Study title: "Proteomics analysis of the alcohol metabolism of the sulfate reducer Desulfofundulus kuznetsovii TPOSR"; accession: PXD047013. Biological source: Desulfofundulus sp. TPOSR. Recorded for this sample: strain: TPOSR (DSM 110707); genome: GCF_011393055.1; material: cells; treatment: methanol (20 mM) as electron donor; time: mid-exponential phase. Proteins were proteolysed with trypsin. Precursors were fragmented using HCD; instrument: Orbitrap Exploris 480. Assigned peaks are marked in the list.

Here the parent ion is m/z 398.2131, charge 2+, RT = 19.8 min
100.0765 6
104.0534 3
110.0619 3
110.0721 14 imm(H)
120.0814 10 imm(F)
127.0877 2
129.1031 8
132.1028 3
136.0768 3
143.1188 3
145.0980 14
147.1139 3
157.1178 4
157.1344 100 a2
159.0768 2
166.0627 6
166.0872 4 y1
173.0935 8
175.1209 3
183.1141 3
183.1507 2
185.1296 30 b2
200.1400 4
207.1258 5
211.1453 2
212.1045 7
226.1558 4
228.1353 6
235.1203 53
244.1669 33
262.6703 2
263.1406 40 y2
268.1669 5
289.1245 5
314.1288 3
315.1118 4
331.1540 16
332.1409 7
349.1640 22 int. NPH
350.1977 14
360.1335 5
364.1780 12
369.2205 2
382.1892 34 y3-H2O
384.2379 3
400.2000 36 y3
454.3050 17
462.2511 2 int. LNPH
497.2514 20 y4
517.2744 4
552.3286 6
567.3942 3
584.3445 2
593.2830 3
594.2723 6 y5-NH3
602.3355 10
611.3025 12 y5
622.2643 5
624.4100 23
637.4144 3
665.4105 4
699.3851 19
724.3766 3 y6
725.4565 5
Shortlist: {"ALNPHPF": "confident, 99%"}
PTMs: none; Molecular formula: C38H54N10O9; Monoisotopic mass: 794.4075 Da; Precursor error: +5.2 ppm; Share of listed intensity explained: 47%; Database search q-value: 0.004; Protein: C_GCAxxG_C_C family probable redox protein (SAMN02745219_02990, A0A1M6KWE7); Specificity: one end was not made by the enzyme